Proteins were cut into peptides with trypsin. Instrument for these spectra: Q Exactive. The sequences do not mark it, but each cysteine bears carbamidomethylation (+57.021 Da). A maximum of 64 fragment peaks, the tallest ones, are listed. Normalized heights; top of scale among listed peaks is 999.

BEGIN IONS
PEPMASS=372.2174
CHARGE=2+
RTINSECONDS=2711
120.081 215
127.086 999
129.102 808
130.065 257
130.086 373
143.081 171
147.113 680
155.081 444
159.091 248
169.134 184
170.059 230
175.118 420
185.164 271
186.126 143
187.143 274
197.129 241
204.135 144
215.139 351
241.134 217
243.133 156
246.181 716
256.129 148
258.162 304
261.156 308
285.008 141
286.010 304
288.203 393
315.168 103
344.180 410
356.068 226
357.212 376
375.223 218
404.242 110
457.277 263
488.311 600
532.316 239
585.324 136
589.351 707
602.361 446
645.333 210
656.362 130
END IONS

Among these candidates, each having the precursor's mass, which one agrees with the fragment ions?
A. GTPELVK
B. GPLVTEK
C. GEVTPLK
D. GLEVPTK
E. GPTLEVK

It's E: GPTLEVK.

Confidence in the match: 99%
Fragment annotation: a(2) = 127.086 | y(1)-H2O = 129.102 | y(2) = 246.181 | y(5) = 589.351 | y(1) = 147.113 | y(4) = 488.311 | b(2) = 155.081 | internal-TLE = 344.180 | y(3)-H2O = 357.212 | y(1)-NH3 = 130.086 | y(3) = 375.223 | b(3) = 256.129